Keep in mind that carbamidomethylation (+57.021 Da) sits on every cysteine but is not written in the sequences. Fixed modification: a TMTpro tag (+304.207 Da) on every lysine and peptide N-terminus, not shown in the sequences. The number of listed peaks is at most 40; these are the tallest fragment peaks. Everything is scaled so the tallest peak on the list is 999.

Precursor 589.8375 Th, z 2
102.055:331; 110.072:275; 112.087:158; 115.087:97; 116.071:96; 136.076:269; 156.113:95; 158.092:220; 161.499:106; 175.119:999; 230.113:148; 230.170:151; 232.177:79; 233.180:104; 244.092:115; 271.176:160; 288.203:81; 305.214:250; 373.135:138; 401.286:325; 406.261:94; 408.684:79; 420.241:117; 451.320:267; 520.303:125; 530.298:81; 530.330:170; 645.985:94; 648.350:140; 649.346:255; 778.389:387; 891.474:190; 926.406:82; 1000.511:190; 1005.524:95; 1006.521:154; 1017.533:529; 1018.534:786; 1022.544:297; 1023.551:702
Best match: TNEELLR
P(correct): 99%
Lower-ranked matches: none
Modifications: only the fixed ones
Monoisotopic mass: 1177.6627 Da
Explained intensity: 43%
Cleavages seen: 6 of 6
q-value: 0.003
Source protein: Pseudouridylate synthase RPUSD2 (RPUSD2, Q8IZ73)
Labelled peaks: 175.119 (y1) | 288.203 (y2) | 401.286 (y3) | 530.330 (y4) | 406.261 (b1) | 520.303 (b2) | 649.346 (b3) | 778.389 (b4) | 891.474 (b5) | 158.092 (y1-NH3) | 271.176 (y2-NH3) | 373.135 (internal NEE) | 102.055 (E immonium) | 112.087 (R-NH3 immonium) | 305.214 (intact tag)

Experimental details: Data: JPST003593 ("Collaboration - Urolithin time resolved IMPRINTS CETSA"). The analysed material came from Homo sapiens. Recorded for this sample: strain: HEK293; material: cells; fraction: 2. Proteins were cut into peptides with trypsin. Measured on Q Exactive (HCD).